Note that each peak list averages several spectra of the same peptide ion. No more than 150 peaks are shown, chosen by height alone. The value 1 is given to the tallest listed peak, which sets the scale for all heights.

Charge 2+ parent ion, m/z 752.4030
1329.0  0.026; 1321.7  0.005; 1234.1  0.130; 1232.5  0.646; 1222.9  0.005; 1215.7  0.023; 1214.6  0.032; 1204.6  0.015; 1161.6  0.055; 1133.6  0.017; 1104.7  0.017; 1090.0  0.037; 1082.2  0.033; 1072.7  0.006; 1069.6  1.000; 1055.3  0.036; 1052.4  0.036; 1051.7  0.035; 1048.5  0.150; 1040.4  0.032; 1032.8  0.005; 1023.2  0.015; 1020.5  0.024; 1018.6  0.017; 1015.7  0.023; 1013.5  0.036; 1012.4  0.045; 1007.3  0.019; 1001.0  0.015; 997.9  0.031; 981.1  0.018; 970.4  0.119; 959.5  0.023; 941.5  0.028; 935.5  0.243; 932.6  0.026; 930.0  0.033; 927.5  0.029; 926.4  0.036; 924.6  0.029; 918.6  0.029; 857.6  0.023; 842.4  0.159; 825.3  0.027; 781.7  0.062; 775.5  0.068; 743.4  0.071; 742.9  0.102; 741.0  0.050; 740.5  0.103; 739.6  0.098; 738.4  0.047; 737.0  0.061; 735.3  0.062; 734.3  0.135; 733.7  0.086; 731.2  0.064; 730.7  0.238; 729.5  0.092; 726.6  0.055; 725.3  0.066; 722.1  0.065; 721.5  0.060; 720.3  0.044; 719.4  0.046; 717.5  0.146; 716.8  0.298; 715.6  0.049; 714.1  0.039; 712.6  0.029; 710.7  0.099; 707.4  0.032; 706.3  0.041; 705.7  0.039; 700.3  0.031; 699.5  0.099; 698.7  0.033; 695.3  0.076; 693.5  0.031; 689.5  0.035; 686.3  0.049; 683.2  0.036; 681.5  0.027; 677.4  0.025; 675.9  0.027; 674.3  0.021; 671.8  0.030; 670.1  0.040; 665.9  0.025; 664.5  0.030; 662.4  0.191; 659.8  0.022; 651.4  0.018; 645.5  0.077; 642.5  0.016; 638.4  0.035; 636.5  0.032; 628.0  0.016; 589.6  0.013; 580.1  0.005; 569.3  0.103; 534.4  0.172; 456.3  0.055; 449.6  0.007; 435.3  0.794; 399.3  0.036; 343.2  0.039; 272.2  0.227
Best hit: DVQILC[+57.0215]LQVYPR
Estimated confidence: 0.99
PTMs: carbamidomethylation on C6
Calculated mass: 1502.7915 Da
Explained intensity: 50%
Backbone bonds with an ion: 8 of 11
Protein match: General negative regulator of transcription subunit 1 (not1, P87112)
Position in protein: 630-641
Taxon: Schizosaccharomyces pombe
Interpreted peaks: b9 = 1069.6, y3 = 435.3, b10 = 1232.5, y7 = 935.5, y2 = 272.2, y5 = 662.4, y4 = 534.4, b7 = 842.4, y8 = 1048.5, b8 = 970.4, b5 = 569.3, b6 = 729.5, y6 = 775.5, b4 = 456.3, y9 = 1161.6, b3 = 343.2, b9-H2O = 1051.7, b10-H2O = 1214.6

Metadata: Sample organism: Schizosaccharomyces pombe. Note that fragmentation was by CID. Fragment tolerance: 0.5 m/z.